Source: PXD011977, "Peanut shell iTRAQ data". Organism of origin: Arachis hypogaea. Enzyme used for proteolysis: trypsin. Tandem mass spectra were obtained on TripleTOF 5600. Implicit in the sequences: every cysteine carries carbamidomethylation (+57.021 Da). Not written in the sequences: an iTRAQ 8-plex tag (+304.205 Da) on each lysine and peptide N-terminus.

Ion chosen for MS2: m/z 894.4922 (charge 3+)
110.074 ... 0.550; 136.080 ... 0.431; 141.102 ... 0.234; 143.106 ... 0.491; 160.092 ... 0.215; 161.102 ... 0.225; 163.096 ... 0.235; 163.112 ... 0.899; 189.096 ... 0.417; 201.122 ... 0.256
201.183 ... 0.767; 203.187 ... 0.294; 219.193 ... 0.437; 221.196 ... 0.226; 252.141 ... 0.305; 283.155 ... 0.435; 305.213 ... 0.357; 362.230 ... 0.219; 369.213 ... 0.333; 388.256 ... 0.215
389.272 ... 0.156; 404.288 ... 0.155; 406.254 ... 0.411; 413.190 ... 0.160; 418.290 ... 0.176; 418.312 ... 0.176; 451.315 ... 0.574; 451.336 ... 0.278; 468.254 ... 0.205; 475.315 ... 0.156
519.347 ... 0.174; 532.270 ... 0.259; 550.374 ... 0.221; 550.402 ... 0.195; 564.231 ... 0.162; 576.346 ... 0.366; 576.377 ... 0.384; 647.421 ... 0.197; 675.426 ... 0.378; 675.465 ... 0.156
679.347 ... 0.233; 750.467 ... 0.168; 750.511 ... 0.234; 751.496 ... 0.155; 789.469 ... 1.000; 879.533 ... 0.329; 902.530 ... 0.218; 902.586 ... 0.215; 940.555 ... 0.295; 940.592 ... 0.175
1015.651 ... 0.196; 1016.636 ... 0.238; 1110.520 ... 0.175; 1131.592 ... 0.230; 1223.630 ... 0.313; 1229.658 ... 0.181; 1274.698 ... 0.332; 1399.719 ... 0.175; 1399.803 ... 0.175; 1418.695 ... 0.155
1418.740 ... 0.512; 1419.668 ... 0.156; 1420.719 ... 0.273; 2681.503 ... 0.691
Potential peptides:
1) TLGVNLISGDLYDHESLVK	99%
PTMs: only the fixed ones; Calculated mass: 2680.4897 Da; Error: -13.0 ppm; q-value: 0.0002; Precursor neutral mass: 2680.455 Da
Assignments:
mz,ion
110.074,imm. H
305.213,tag ion
406.254,b1
451.315,y1
519.347,b2
550.374,y2
576.377,b3
675.426,b4
750.511,y4
789.469,b5
879.533,y5
1015.651,b7
1274.698,b10